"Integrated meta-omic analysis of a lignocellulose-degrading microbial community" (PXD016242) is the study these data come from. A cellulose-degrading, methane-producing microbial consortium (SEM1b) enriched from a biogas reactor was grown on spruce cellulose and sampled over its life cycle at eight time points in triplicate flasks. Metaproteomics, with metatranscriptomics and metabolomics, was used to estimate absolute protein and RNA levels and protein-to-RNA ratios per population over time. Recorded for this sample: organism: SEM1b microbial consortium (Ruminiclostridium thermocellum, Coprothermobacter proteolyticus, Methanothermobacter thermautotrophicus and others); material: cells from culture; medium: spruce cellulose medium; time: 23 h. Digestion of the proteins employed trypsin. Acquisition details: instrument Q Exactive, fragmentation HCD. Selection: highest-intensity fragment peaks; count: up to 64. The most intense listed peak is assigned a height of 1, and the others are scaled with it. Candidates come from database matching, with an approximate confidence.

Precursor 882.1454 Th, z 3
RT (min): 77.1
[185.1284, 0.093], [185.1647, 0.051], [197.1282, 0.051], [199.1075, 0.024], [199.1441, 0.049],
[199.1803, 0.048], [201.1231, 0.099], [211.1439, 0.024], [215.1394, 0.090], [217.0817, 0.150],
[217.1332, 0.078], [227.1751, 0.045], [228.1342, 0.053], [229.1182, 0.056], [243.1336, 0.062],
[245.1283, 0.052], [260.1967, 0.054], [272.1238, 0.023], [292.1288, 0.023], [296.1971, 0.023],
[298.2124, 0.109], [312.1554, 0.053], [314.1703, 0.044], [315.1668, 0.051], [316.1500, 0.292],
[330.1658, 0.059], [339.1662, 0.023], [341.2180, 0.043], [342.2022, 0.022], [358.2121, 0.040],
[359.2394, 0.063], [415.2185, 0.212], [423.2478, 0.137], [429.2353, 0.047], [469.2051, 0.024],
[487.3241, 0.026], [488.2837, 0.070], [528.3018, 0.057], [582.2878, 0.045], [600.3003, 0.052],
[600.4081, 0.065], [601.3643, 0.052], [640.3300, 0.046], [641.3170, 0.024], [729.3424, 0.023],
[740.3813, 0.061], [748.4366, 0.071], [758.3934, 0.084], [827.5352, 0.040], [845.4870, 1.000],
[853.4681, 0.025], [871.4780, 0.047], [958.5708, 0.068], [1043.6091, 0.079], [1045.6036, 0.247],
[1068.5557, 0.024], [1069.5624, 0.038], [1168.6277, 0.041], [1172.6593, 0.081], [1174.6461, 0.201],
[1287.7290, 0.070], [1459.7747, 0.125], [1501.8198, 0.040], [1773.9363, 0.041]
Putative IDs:
1) TDVVITEIGGTVGDIESLPFLEAIR 99%
Mass error: +5.2 ppm | Intensity explained: 78% | Bonds covered: 16 of 24 | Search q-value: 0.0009 | Protein match: CTP synthase (pyrG, A3DGR3) | Residues: 136-160
Explained peaks: y3+ +AIR at 359.2394 | y4+ +E at 488.2837 | y5+ +L at 601.3643 | y6+ +F at 748.4366 | y7+ +P at 845.4870 | y7++ at 423.2478 | y8+ +L at 958.5708 | y9+ +S at 1045.6036 | y10+ +E at 1174.6461 | y11+ +I at 1287.7290 | y13+ +GD at 1459.7747 | y17+ at 1773.9363 | b2+ +TD at 217.0817 | b3+ +V at 316.1500 | b4+ +V at 415.2185 | b5+ +I at 528.3018 | b7+ +TE at 758.3934 | b8+ +I at 871.4780 | b7-H2O+ at 740.3813 | b8-H2O+ at 853.4681 | b11-H2O+ at 1068.5557 | internal AI at 185.1284 | internal IT-H2O at 197.1282 | internal VV at 199.1441 | internal TV at 201.1231 | internal LP at 211.1439 | internal IT at 215.1394 | internal PF-CO at 217.1332 | internal IGG at 228.1342 | internal DI at 229.1182 | internal EI at 243.1336 | internal PF at 245.1283 | internal VGD at 272.1238 | internal IES-H2O at 312.1554 | internal DVV at 314.1703 | internal GGTV at 315.1668 | internal IES at 330.1658 | internal LPF at 358.2121